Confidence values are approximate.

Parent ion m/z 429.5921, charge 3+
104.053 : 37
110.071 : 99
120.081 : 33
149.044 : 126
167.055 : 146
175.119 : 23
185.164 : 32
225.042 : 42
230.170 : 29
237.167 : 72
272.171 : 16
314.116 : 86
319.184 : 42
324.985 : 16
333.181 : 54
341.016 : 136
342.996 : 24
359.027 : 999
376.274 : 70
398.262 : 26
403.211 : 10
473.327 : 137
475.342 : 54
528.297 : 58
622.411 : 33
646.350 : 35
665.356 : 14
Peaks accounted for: y1 +K[+229.1629] 376.274 | y2 +V 475.342 | y3 +F 622.411 | b4 528.297 | b5 +H 665.356 | b5++ 333.181 | immonium H 110.071 | immonium F 120.081 | tag ion 230.170
Peptide: [+229.1629]-PGSGHFVK[+229.1629]
Assignment confidence: moderate

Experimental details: This one is from Oceanidesulfovibrio marinus. Conditions of this sample: run type: fraction series; strain: CS1; material: cells. Proteolysis: trypsin. Instrument: Q Exactive Plus (fragmentation by HCD).